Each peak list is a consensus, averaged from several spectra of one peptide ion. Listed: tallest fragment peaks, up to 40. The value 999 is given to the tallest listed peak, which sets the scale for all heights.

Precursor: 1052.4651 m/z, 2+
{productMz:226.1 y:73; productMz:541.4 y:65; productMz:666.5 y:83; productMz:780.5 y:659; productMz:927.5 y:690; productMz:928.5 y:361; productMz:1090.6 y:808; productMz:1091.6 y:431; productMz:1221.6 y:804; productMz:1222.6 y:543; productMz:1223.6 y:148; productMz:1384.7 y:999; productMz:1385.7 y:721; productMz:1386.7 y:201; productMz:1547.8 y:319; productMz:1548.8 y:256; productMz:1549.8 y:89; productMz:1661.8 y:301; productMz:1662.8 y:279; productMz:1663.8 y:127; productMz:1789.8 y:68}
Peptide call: GGSLQNYYMYFGGTNFER
How sure: 99%
Other candidates: n/a
Modifications: none
Formula: C95H130N24O29S
Theoretical neutral mass: 2102.9156 Da
Intensity explained: 91%
Stretches of unproven order: G1-L4, T14-R18
Assignments: 666.5 [y5]; 780.5 [y7]; 927.5 [y8]; 1090.6 [y9]; 1221.6 [y10]; 1384.7 [y11]; 1547.8 [y12]; 1661.8 [y13]; 1789.8 [y14]; 928.5 [y8 iso1]; 1091.6 [y9 iso1]; 1222.6 [y10 iso1]; 1385.7 [y11 iso1]; 1548.8 [y12 iso1]; 1662.8 [y13 iso1]

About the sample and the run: The sample material stems from Zea mays. Precursors were fragmented using HCD. Low-resolution MS/MS; allow 0.5 m/z on fragment masses.